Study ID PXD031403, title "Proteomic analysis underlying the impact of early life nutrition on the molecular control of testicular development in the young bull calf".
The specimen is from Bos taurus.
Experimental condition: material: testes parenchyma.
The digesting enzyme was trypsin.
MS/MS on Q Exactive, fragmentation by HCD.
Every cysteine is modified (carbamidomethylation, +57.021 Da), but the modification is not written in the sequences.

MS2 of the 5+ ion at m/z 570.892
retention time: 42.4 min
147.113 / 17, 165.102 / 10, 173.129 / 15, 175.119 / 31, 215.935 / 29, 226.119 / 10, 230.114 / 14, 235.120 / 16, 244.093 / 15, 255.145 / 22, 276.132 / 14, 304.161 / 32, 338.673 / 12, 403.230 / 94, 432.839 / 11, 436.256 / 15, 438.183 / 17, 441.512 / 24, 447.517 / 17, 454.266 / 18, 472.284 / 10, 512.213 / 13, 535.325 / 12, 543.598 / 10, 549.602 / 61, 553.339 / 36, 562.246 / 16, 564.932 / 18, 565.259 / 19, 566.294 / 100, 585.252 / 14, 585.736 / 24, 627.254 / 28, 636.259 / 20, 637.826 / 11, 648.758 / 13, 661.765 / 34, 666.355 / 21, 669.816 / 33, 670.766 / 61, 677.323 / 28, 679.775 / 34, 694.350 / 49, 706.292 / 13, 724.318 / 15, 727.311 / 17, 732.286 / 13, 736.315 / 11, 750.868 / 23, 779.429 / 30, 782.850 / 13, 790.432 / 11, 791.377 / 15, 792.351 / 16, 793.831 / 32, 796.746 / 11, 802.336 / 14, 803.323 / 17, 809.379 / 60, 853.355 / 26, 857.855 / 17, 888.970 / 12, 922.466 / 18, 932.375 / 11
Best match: TQPHPGAEQQPQQHHVFISQVVTEK, probability 0.60
Precursor neutral mass: 2849.424 Da
What each peak is:
147.113	y1
230.114	b2
790.432	y7
888.970	y15++
Probable co-eluting peptide: FQSSHHPSDM[Oxidation]TSLDQYVER (4+), giving y1 175.119, b2 276.132, y2 304.161, y3 403.230, y4 566.294, y5 694.350, b6 724.318, y6 809.379, y7 922.466